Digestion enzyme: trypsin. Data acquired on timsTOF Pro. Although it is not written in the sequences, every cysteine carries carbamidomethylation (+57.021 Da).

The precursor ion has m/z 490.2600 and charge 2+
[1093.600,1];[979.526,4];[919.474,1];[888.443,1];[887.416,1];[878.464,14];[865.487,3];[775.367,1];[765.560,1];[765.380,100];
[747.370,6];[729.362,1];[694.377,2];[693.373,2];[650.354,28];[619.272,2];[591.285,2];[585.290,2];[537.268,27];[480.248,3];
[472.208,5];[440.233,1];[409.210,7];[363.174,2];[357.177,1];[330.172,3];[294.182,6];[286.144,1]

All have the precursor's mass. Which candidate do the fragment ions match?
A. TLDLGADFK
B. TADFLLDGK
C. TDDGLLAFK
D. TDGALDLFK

Answer A: TLDLGADFK. b and y ions matched in the spectrum: 7 for A, 1 for B, 2 for C and 2 for D.

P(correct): 99%
Peak assignments: y2 = 294.182, int. DLGA = 357.177, y3 = 409.210, y4 = 480.248, y5 = 537.268, y6 = 650.354, y7-H2O = 747.370, y7 = 765.380, y8 = 878.464